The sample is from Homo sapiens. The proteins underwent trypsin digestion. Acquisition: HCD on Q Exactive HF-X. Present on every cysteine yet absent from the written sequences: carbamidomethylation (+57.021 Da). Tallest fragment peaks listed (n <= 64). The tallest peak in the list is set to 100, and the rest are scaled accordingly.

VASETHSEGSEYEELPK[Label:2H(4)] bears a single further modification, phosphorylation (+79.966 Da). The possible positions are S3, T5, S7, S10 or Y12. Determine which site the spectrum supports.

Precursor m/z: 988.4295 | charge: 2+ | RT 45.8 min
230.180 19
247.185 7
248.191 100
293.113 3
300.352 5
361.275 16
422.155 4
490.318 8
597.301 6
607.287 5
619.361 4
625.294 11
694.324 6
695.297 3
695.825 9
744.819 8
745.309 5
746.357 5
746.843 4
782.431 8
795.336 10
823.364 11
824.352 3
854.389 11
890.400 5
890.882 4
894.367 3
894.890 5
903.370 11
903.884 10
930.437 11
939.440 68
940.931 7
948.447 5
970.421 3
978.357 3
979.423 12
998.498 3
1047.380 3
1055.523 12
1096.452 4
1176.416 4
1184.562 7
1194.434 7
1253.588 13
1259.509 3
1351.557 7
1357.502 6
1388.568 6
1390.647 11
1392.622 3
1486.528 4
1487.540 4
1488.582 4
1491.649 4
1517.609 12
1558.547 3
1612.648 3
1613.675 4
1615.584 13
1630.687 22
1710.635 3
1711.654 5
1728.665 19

When tested against b6 at 625.294, y12++ at 744.819 and y11 at 1351.557, the placement at S7 holds and the placement at T5 does not. Supporting ion data: y8 at 998.498, y9 at 1055.523 and y10 at 1184.562. Fit: S7, not S10. The modification must be on S7, not on S3, to fit b6 at 625.294, y12++ at 744.819 and y13++ at 795.336. The modification sits at S7, so the peptide is VASETHS[Phospho]EGSEYEELPK[Label:2H(4)].

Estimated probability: 0.99
Interpreted peaks: 248.191 (y2); 361.275 (y3); 490.318 (y4); 619.361 (y5); 782.431 (y6); 998.498 (y8); 1055.523 (y9); 1184.562 (y10); 1351.557 (y11); 744.819 (y12++); 795.336 (y13++); 903.370 (y15++); 625.294 (b6); 978.357 (b9); 1194.434 (b11); 1357.502 (b12); 1486.528 (b13); 1615.584 (b14); 1728.665 (b15); 230.180 (y2-H2O); 1253.588 (y11-H3PO4); 1390.647 (y12-H3PO4); 695.825 (y12-H3PO4++); 746.357 (y13-H3PO4++); 854.389 (y15-H3PO4++); 894.367 (y15-H2O++); 607.287 (b6-H2O); 694.324 (b7-H3PO4); 823.364 (b8-H3PO4); 1047.380 (b10-H2O); 1096.452 (b11-H3PO4); 1176.416 (b11-H2O); 1259.509 (b12-H3PO4); 1388.568 (b13-H3PO4); 1517.609 (b14-H3PO4); 1630.687 (b15-H3PO4); 597.301 (a6); 939.440 (parent-H3PO4++); 979.423 (parent-H2O++); 293.113 (EY internal); 422.155 (EYE internal); 1487.540 (b13 isotope)